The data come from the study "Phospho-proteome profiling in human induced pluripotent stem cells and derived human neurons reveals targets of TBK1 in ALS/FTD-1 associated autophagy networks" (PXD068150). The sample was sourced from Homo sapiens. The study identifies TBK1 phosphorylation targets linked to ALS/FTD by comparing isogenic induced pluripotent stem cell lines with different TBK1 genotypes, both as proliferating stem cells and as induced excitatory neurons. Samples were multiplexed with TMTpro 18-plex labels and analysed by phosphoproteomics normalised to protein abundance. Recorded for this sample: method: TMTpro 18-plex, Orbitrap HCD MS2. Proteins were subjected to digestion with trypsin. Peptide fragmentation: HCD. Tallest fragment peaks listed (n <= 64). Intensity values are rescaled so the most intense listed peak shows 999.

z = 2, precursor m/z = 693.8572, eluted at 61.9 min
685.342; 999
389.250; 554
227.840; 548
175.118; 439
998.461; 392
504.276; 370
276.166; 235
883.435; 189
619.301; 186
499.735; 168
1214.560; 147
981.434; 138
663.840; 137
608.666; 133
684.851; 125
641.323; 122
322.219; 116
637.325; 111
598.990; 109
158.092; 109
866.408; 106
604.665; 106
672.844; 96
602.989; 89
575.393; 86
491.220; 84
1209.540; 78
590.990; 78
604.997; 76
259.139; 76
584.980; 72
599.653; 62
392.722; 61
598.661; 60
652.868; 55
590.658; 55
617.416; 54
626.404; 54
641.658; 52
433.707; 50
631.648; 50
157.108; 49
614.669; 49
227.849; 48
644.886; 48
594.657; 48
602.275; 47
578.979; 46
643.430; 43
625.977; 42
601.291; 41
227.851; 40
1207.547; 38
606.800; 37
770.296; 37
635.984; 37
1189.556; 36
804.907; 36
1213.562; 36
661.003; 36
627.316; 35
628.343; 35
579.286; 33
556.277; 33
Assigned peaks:
175.118 y1 +R
276.166 y2 +T
389.250 y3 +L
504.276 y4 +D
619.301 y5 +D
770.296 y6 +C[+47.9847]
617.416 b2 +[+304.2071]-RR
883.435 b4 +C[+47.9847]D
998.461 b5 +D
499.735 b5^2+
556.277 b6^2+ +L
606.800 b7^2+ +T
157.108 y1-H2O
158.092 y1-NH3
259.139 y2-NH3
601.291 y5-H2O
602.275 y5-NH3
866.408 b4-NH3
433.707 b4-NH3^2+
981.434 b5-NH3
491.220 b5-NH3^2+
684.851 prec-H2O^2+
685.342 prec-NH3^2+
Best match: [+304.2071]-RRC[+47.9847]DDLTR (0.90)
Explained intensity: 58%
Protein match: Probable ATP-dependent RNA helicase DDX17 (DDX17, Q92841)
Protein's organism: Homo sapiens
Precursor neutral mass: 1385.700 Da
Order not fixed by the main ion series: R1-R2